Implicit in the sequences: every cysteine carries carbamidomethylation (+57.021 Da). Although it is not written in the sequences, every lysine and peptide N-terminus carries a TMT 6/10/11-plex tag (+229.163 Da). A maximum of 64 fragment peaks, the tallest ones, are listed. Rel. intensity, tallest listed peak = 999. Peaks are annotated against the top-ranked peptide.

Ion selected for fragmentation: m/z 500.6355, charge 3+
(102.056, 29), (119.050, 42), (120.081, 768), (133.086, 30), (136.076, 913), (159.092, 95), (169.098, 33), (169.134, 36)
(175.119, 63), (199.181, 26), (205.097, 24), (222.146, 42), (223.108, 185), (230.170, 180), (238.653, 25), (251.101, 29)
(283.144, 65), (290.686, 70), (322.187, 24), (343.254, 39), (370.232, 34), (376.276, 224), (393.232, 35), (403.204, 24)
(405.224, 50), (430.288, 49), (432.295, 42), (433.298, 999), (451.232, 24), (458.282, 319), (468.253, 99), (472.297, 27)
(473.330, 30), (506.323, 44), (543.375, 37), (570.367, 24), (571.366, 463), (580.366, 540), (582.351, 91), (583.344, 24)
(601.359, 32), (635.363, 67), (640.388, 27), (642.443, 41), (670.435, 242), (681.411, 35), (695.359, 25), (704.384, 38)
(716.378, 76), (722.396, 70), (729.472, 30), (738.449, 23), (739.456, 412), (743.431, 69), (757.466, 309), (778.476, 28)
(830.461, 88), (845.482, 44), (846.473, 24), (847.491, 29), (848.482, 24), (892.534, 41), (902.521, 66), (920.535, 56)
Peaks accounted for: 120.08 imm F, 136.08 imm Y, 205.10 internal-FG, 223.11 internal-SY-CO, 230.17 intact tag, 251.10 internal-SY, 290.69 y3²⁺, 343.25 b1, 376.28 y1, 430.29 a2, 433.30 y2, 458.28 b2, 543.38 a3, 571.37 b3, 580.37 y3, 642.44 a4, 670.44 b4, 729.47 a5, 739.46 b5-H2O, 743.43 y4, 757.47 b5, 830.46 y5, 892.53 a6, 902.52 b6-H2O, 920.54 b6
Top hit: LDLVSYFGK, 99%
Precursor mass error: +3.0 ppm
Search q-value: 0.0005
Taxon: Rattus norvegicus
Observed mass: 1498.885 Da
Order not fixed by the main ion series: none

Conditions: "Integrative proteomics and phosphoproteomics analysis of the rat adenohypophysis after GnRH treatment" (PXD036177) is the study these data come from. Origin (species): Rattus norvegicus. The sample: material: adenohypophysis; multiplexed conditions: negative control and GnRH (gonadorelin) treated. Digestion: trypsin. Which instrument and fragmentation? Q Exactive HF and HCD.